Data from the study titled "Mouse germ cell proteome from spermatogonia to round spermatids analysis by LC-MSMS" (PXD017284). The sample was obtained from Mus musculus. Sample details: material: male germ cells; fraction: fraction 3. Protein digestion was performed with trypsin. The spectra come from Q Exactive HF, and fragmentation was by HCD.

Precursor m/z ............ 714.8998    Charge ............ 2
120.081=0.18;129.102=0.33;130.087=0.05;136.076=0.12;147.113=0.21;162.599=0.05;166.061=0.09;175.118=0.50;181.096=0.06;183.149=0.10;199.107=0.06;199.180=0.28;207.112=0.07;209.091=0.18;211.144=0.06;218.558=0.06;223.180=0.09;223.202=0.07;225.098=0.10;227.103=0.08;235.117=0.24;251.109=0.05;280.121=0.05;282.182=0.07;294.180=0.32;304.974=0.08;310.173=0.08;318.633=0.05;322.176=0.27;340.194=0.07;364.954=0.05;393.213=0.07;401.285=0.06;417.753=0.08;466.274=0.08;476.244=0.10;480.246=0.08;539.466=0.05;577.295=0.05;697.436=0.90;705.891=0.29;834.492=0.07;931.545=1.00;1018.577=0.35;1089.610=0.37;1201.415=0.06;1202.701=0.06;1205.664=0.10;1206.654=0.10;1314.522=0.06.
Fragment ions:
175.118,y1
401.285,y3
697.436,y6
834.492,y7
417.753,y7²⁺
931.545,y8
466.274,y8²⁺
1018.577,y9
1089.610,y10
1202.701,y11
227.103,b2
209.091,b2-H2O
322.176,b3-H2O
393.213,b4-H2O
480.246,b5-H2O
577.295,b6-H2O
199.107,a2
705.891,parent-H2O²⁺
183.149,internal PL-CO
211.144,internal PL
235.117,internal PH
282.182,internal PLA
Call: EPLASPHPAQLLR, probability 99%
Modified residues: none
Share of listed intensity explained: 63%
Bond coverage: 8 of 12
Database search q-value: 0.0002
Order taken from the database: E1-P2, P8-Q10